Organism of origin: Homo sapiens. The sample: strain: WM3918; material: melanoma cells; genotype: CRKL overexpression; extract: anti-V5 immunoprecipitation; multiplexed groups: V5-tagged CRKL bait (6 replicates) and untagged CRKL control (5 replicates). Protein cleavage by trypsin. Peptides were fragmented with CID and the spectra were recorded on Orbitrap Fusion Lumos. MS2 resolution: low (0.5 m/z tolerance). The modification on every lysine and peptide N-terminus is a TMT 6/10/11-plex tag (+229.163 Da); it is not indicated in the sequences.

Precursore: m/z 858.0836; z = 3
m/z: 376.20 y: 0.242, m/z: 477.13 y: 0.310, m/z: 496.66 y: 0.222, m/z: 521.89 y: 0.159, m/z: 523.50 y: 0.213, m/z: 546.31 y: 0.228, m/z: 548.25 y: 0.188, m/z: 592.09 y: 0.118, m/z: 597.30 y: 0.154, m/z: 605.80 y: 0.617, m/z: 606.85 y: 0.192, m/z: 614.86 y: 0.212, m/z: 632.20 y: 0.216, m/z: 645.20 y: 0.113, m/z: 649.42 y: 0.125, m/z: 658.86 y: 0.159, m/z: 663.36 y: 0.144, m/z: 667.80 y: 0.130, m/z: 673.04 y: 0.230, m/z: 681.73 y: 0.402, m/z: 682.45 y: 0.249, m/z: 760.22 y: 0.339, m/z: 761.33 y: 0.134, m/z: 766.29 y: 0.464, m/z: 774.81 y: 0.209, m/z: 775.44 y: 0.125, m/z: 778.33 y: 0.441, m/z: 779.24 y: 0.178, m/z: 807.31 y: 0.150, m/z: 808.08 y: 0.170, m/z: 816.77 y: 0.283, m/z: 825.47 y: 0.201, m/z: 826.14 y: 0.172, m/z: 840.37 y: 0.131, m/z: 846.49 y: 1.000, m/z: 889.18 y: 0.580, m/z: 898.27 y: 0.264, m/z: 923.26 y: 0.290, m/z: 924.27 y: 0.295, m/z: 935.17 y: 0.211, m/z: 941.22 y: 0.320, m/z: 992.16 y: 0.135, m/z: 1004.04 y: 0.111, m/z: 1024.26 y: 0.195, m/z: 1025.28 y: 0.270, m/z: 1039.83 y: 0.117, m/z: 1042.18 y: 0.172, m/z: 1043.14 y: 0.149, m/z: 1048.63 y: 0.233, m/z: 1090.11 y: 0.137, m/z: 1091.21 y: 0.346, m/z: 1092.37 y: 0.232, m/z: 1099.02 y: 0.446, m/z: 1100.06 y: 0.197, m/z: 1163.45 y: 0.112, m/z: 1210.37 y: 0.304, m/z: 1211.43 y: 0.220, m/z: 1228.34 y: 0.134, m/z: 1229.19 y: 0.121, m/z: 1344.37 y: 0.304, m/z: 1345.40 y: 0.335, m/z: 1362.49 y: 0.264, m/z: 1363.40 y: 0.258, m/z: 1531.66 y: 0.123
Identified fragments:
376.20	y1
477.13	y2
548.25	y3
592.09	b3
605.80	y8(2+)
632.20	b10(2+)
645.20	y4-H2O
663.36	y4
681.73	b11(2+)
774.81	b12(2+)
778.33	y5
779.24	y5 iso1
807.31	b13-H2O(2+)
898.27	b14(2+)
923.26	y6-H2O
924.27	y6-NH3
935.17	b6
941.22	y6
992.16	b7
1004.04	b16-H2O(2+)
1024.26	y7
1048.63	b17(2+)
1091.21	b8
1092.37	b8 iso1
1099.02	b18(2+)
1210.37	y8
1211.43	y8 iso1
1362.49	b11
1363.40	b11 iso1
Plausible peptides:
1) QYANDNGVDGVWT[Dehydrated]YDDATK, probability 65%
2) QYANDNGVDGVWTYD[Dehydrated]DATK, probability 15%
The fragments leave the site open.
Precursor neutral mass: 2571.229 Da